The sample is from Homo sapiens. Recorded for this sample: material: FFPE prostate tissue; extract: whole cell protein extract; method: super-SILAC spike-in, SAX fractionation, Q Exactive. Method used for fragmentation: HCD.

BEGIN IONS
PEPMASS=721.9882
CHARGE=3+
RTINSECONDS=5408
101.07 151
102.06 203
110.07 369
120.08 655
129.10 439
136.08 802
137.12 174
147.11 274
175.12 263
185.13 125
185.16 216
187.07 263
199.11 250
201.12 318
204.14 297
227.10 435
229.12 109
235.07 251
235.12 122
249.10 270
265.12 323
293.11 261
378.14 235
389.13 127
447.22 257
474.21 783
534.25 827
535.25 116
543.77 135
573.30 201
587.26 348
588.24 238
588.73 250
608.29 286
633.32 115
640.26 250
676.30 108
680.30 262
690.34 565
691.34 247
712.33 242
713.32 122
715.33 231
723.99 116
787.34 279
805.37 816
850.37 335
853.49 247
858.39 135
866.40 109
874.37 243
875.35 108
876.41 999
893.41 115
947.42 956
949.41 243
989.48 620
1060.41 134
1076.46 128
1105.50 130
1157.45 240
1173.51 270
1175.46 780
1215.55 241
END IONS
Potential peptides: {"HPSSSGSFSDADLADGVSGGEGK": "99%"}
PTMs: none
Formula: C88H134N26O38
Theoretical neutral mass: 2162.9352 Da
Share of listed intensity explained: 54%
Protein: CD99 antigen (CD99, P14209)
Protein's organism: Homo sapiens
Residues the ladder does not order: S3-S7, D10-D12, G19-E21
Matched peaks:
147.11	y1
204.14	y2
447.22	y5
534.25	y6
633.32	y7
690.34	y8
805.37	y9
876.41	y10
989.48	y11
676.30	y22^3
235.12	b2
640.26	b7
787.34	b8
874.37	b9
1175.46	b12
588.24	b12^2
680.30	b14^2
129.10	y1-H2O
858.39	y10-H2O
543.77	y12-H2O^2
1157.45	b12-H2O
850.37	b18-H2O^2
185.13	internal LA
187.07	internal DA
201.12	internal DL-CO
229.12	internal DL
389.13	internal SDAD
102.06	imm E
110.07	imm H
120.08	imm F
588.73	b12^2 13C